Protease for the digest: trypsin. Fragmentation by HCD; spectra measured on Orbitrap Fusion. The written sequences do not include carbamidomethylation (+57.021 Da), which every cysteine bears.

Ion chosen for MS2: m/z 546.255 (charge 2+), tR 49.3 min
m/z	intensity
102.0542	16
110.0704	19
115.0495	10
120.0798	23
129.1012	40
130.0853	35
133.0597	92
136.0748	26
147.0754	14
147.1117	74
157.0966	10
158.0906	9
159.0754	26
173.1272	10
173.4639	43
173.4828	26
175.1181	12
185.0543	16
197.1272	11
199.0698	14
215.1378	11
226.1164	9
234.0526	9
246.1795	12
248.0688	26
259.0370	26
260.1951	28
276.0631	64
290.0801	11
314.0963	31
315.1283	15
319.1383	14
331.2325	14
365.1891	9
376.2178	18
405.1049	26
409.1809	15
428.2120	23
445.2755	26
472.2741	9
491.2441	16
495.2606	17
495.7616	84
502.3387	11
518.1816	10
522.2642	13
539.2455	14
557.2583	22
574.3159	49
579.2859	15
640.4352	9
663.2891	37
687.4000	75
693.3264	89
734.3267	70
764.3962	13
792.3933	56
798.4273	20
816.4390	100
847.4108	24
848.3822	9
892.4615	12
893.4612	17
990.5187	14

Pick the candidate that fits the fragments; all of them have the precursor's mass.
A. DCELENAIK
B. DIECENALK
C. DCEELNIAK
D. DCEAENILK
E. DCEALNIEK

Select A (DCELENAIK).

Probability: 99%
Ion assignments: 102.0542 = imm. E; 129.1012 = y1-H2O; 130.0853 = y1-NH3; 147.1117 = y1; 248.0688 = a2; 260.1951 = y2; 276.0631 = b2; 315.1283 = int(ENA); 331.2325 = y3; 405.1049 = b3; 428.2120 = int(LENA); 445.2755 = y4; 574.3159 = y5; 687.4000 = y6; 798.4273 = y7-H2O; 816.4390 = y7